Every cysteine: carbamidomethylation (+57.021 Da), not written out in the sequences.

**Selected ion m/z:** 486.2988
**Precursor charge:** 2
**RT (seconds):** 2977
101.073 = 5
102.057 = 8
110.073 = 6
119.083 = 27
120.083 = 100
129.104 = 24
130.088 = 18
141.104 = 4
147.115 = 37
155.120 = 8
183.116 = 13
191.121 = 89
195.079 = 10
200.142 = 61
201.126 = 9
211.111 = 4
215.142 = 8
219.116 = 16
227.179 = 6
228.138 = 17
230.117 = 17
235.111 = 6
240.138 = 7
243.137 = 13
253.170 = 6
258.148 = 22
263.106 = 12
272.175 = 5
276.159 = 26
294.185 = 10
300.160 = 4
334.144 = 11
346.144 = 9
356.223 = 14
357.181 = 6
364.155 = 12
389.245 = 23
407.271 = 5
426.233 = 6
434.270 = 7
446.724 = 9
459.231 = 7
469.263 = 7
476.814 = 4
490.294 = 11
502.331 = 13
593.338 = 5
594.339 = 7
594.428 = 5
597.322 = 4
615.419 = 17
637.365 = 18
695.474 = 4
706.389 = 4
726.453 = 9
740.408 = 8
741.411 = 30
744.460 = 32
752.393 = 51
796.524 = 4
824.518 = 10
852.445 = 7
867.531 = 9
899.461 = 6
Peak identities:
ion	m/z
a2	200.142
y1	147.115
y6	744.460
y2	276.159
y1-H2O	129.104
y3	389.245
y2-H2O	258.148
y1-NH3	130.088
b2	228.138
y5	615.419
internal-LEI	356.223
y4	502.331
y6-H2O	726.453
imm E	102.057
b3	357.181
b2-NH3	211.111
ID: NLEILIEK
Confidence: almost certain
Next best: -
Molecular formula: C44H78N10O14; Monoisotopic mass: 970.5699 Da; Precursor mass error: +13.5 ppm; Bonds covered: 6 of 7; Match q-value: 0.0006; Measured neutral mass: 970.583 Da

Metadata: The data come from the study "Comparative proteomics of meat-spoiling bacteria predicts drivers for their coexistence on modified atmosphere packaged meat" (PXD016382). Sample details: material: bacterial cells; medium: meat simulation medium; time: exponential growth phase. The digestion used trypsin. Instrument = Q Exactive HF-X; fragmentation = HCD.